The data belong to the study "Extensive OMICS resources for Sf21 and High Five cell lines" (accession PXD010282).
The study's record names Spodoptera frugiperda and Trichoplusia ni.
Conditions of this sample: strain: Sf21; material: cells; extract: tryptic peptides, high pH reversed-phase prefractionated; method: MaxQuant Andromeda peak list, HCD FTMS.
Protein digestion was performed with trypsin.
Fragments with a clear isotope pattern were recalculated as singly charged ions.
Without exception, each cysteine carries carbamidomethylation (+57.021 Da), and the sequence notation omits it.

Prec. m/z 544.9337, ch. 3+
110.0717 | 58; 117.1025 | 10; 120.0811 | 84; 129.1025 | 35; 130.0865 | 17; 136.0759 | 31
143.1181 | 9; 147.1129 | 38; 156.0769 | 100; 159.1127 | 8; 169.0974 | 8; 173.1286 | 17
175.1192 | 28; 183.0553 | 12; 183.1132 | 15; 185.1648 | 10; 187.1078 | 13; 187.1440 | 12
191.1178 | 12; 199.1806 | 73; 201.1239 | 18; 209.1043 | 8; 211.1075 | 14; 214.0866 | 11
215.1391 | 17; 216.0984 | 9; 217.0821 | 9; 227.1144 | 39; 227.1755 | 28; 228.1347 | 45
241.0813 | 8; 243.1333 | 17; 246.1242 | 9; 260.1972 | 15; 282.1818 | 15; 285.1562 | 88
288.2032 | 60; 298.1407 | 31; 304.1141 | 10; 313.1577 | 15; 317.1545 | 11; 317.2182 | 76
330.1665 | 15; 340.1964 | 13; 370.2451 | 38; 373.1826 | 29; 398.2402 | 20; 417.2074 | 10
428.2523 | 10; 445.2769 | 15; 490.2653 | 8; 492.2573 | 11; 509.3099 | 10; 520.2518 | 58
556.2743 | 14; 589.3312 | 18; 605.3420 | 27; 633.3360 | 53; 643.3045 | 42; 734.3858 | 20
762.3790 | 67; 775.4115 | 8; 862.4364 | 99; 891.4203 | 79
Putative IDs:
  RSEFLEEVSSELAH | near certain
Modified residues: none
Calculated mass: 1631.7791 Da
Precursor mass error: +0.1 ppm
Precursor neutral mass: 1631.779 Da
Peptide ends: one end was not made by the enzyme
Identified fragments:
110.0717 | 58 = immonium H; 117.1025 | 10 = none; 120.0811 | 84 = immonium F; 129.1025 | 35 = none; 130.0865 | 17 = none; 136.0759 | 31 = none
143.1181 | 9 = none; 147.1129 | 38 = none; 156.0769 | 100 = y1; 159.1127 | 8 = none; 169.0974 | 8 = none; 173.1286 | 17 = none
175.1192 | 28 = none; 183.0553 | 12 = none; 183.1132 | 15 = none; 185.1648 | 10 = none; 187.1078 | 13 = none; 187.1440 | 12 = none
191.1178 | 12 = none; 199.1806 | 73 = none; 201.1239 | 18 = none; 209.1043 | 8 = y2-H2O; 211.1075 | 14 = none; 214.0866 | 11 = none
215.1391 | 17 = none; 216.0984 | 9 = none; 217.0821 | 9 = none; 227.1144 | 39 = y2; 227.1755 | 28 = none; 228.1347 | 45 = none
241.0813 | 8 = none; 243.1333 | 17 = none; 246.1242 | 9 = none; 260.1972 | 15 = none; 282.1818 | 15 = none; 285.1562 | 88 = none
288.2032 | 60 = none; 298.1407 | 31 = none; 304.1141 | 10 = internal SSE; 313.1577 | 15 = none; 317.1545 | 11 = none; 317.2182 | 76 = none
330.1665 | 15 = internal SEL; 340.1964 | 13 = y3; 370.2451 | 38 = none; 373.1826 | 29 = b3; 398.2402 | 20 = none; 417.2074 | 10 = none
428.2523 | 10 = none; 445.2769 | 15 = none; 490.2653 | 8 = none; 492.2573 | 11 = a4; 509.3099 | 10 = none; 520.2518 | 58 = b4
556.2743 | 14 = y5; 589.3312 | 18 = none; 605.3420 | 27 = a5; 633.3360 | 53 = b5; 643.3045 | 42 = y6; 734.3858 | 20 = a6
762.3790 | 67 = b6; 775.4115 | 8 = none; 862.4364 | 99 = none; 891.4203 | 79 = b7